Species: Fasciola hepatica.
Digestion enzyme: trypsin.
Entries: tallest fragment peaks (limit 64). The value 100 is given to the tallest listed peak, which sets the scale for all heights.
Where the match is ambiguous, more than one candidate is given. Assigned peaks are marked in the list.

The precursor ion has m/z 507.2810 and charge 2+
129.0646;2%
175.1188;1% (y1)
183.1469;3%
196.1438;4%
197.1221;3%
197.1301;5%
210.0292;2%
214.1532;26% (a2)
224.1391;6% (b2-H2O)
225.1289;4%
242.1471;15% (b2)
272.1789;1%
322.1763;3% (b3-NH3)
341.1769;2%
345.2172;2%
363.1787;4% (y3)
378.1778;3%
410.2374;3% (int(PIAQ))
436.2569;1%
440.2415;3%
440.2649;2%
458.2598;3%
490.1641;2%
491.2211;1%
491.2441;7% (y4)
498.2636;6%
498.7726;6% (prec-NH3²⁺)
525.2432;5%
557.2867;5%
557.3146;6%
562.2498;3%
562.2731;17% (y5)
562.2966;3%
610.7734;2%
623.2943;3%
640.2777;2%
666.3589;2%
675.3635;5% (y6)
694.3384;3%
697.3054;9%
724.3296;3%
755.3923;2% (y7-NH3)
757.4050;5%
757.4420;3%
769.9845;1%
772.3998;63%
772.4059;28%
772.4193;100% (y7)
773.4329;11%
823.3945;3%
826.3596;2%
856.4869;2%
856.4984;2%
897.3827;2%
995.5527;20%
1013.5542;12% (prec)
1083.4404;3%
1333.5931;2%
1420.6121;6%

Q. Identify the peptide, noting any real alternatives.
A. {"QIPIAQMGR": "99%"}

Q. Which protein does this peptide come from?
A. Trematode PH-like domain-containing protein (D915_000506, A0A2H1CY76), residues 24 to 32.

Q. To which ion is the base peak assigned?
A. m/z 772.4193 is assigned as y7, that is, the last 7 residues (PIAQMGR), charge 1+.

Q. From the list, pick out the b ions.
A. b2.

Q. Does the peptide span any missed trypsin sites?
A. Zero.